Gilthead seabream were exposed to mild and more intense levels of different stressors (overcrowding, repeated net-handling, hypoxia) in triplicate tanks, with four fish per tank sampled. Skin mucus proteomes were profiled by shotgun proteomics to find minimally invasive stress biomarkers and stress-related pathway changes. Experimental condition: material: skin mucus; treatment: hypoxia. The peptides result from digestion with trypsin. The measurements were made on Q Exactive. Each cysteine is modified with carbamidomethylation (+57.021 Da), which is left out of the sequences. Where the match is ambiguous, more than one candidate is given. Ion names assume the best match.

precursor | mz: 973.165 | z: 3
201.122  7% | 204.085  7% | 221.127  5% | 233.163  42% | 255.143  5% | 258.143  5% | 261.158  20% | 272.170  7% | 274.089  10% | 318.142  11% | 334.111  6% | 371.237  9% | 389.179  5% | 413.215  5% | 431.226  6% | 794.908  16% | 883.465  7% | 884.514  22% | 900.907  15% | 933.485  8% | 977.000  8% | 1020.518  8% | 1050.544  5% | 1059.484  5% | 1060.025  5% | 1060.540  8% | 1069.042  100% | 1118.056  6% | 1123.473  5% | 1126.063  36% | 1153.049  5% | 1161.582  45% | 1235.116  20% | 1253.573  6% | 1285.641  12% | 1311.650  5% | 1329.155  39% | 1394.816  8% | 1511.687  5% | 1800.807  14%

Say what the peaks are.
272.170 [y2] | 371.237 [y3] | 884.514 [y8] | 933.485 [y16^2] | 977.000 [y17^2] | 1020.518 [y18^2] | 1069.042 [y19^2] | 1126.063 [y20^2] | 1161.582 [y21^2] | 1235.116 [y22^2] | 1285.641 [y23^2] | 1329.155 [y24^2] | 261.158 [b2] | 1153.049 [b21^2] | 255.143 [y2-17] | 431.226 [b4-18] | 233.163 [a2] | 201.122 [int. IS]

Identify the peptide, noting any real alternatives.
- FISTFANPSSTGLYFREDGTLLEVPR (99%)

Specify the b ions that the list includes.
b2 and b21.

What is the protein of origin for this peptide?
Uncharacterized protein (ppp4r1l, A0A671U3J2), residues 333 to 358.

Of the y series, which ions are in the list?
y2, y3, y8, y16, y17, y18, y19, y20, y21, y22, y23 and y24.

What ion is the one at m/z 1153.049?
Assignment for m/z 1153.049: b21^2, i.e. the first 21 residues (FISTFANPSSTGLYFREDGTL), charge 2+.